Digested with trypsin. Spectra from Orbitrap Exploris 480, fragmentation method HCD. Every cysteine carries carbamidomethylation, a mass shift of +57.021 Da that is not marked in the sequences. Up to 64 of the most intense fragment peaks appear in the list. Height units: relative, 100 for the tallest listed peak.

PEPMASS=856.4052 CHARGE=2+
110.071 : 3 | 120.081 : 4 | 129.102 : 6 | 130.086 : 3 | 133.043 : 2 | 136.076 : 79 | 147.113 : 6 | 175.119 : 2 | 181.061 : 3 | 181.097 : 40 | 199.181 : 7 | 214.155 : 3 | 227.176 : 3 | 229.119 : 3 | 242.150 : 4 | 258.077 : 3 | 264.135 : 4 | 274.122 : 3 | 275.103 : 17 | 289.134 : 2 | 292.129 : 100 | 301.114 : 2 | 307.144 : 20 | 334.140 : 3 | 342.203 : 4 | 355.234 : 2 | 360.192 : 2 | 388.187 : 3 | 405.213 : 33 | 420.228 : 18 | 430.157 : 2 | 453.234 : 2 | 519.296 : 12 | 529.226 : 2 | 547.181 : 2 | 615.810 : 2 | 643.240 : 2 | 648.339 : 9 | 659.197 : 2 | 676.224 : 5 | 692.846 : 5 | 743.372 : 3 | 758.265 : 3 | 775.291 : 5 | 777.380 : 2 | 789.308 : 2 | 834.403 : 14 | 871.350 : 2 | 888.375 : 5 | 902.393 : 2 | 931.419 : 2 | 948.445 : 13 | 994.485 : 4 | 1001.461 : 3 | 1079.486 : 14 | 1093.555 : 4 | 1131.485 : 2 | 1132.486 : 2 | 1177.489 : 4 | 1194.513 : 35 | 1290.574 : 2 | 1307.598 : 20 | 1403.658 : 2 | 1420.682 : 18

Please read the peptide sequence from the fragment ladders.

Since the precursor at m/z 856.4052 has charge 2+, its neutral mass is 1710.796 Da.

y ladder, read from the C-terminal end, beginning with water plus a proton (19.018):
y1 147.113: +128.095 = K
y2 307.144: +160.031 = C(+57.02)
y3 420.228: +113.084 = L/I
y4 519.296: +99.068 = V
y5 648.339: +129.043 = E
y6 777.380: +129.041 = E
y7 834.403: +57.023 = G
y8 948.445: +114.042 = N
y9 1079.486: +131.041 = M
y10 1194.513: +115.027 = D
y11 1307.598: +113.085 = L/I
y12 1420.682: +113.084 = L/I
From the end of the y ladder to the whole peptide (MH+): 291.12 = a gap, perhaps Q + Y

b ladder as read from the N-terminus, with a proton (1.007) as the base:
b2 292.129: +291.122 = a gap, perhaps Q + Y
b3 405.213: +113.084 = L/I

These singly charged ions give only part of the sequence: (291.122 Da)LLDMNGEEVLCK. I and L are not distinguished.

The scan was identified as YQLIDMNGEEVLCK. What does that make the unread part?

291.122 = YQ (calculated 291.122)
The whole peptide comes to 1710.796 Da, against 1710.796 measured.

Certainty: very high
Labelled peaks:
* 129.10 = y1-H2O
* 130.09 = y1-NH3
* 133.04 = immonium C(cam)
* 136.08 = immonium Y
* 147.11 = y1
* 199.18 = int(LI-CO)
* 214.16 = int(QL-CO)
* 227.18 = int(LI)
* 229.12 = int(ID)
* 242.15 = int(QL)
* 264.14 = a2
* 274.12 = int(LC)
* 275.10 = b2-NH3
* 289.13 = y2-H2O
* 292.13 = b2
* 301.11 = int(NGE)
* 307.14 = y2
* 342.20 = int(LID)
* 355.23 = int(QLI)
* 388.19 = b3-NH3
* 405.21 = b3
* 420.23 = y3
* 430.16 = int(NGEE)
* 519.30 = y4
* 648.34 = y5
* 777.38 = y6
* 834.40 = y7
* 931.42 = y8-NH3
* 948.45 = y8
* 1079.49 = y9
* 1177.49 = y10-NH3
* 1194.51 = y10
* 1290.57 = y11-NH3
* 1307.60 = y11
* 1403.66 = y12-NH3
* 1420.68 = y12